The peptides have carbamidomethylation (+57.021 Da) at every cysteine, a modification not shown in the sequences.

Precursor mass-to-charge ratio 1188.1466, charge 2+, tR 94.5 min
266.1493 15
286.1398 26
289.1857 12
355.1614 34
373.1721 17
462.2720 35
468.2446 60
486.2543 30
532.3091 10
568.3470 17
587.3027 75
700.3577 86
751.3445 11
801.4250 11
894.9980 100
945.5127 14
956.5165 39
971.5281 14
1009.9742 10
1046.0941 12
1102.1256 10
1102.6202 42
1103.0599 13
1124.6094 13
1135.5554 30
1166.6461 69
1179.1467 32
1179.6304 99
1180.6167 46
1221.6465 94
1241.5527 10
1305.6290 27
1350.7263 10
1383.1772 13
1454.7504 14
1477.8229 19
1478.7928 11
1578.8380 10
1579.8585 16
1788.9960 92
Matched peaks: 286.1398 [b2], 289.1857 [y3], 355.1614 [b3-H2O], 373.1721 [b3], 468.2446 [b4-H2O], 486.2543 [b4], 532.3091 [y6], 568.3470 [internal PITGAK], 587.3027 [b5], 894.9980 [y19^2], 945.5127 [y20^2], 1102.1256 [y23^2], 1124.6094 [y12], 1179.1467 [precursor-H2O^2], 1179.6304 [precursor-NH3^2], 1221.6465 [y13], 1477.8229 [y16], 1578.8380 [y17], 1788.9960 [y19]
Ranking: {"[+43.0058]-ELSLTPITGAKPSATGYLGSVAAK": 0.90}
Modified residues: carbamylation on the N-terminus
Calculated monoisotopic mass: 2374.2744 Da
Share of listed intensity explained: 59%
Precursor neutral mass: 2374.279 Da
Order taken from the database: P6-I7, G9-K11, S13-L18, G19-V21, A22-K24

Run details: The sample derives from Homo sapiens. Proteolysis was carried out with trypsin. Ions fragmented via HCD.